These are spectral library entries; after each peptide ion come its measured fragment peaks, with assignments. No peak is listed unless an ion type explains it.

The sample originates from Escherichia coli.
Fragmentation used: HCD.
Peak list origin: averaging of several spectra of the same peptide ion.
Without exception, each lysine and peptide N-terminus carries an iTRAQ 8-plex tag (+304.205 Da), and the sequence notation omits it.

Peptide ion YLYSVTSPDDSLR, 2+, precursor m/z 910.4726
136.08 149 imm(Y)
158.09 127 y1-NH3
175.12 702 y1
305.21 329 intact tag
375.24 753 y3
440.28 339 a1
468.27 999 b1
490.26 498 y4
581.36 368 b2
702.35 149 y6
744.43 186 b3
789.38 136 y7
890.43 238 y8
1076.53 343 y10
1239.59 426 y11
1352.67 468 y12
Estimated confidence: 0.99

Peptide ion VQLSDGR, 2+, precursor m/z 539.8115
158.09 129 y1-NH3
175.12 119 y1
215.12 93 y2-NH3
232.14 999 y2
305.21 109 intact tag
404.28 261 b1
434.20 64 y4
532.34 124 b2
547.29 84 y5
658.32 77 y6-NH3
675.35 154 y6
847.49 106 b5
Estimated confidence: 0.99

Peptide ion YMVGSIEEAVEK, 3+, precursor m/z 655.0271
102.06 843 imm(E)
136.08 388 imm(Y)
305.21 461 intact tag
440.28 183 a1
451.32 999 y1
468.28 269 b1
580.36 515 y2
599.32 324 b2
679.44 194 y3
698.39 212 b3
824.43 255 b5-H2O
842.44 274 b5
Estimated confidence: 0.99

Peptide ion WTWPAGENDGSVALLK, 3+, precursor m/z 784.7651
141.10 202 PA-CO internal
159.09 150 imm(W)
169.10 142 PA internal
226.12 129 PAG internal
230.08 143 ND internal
305.21 295 intact tag
355.16 147 PAGE internal
451.32 999 y1
463.30 107 a1
564.40 690 y2
574.33 222 b2-H2O
584.24 179 PAGEND internal
592.34 383 b2
677.49 370 y3
748.53 500 y4
750.42 160 a3
760.41 213 b3-H2O
778.42 634 b3
946.51 233 b5
1132.58 157 b7
1487.70 141 b11-H2O
Estimated confidence: 0.99

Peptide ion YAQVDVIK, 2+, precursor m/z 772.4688
305.21 528 intact tag
440.28 269 a1
451.32 999 y1
468.27 952 b1
539.31 393 b2
564.40 327 y2
667.37 466 b3
766.44 205 b4
778.50 219 y4
881.47 606 b5
980.53 393 b6
1076.66 228 y7
Estimated confidence: 0.99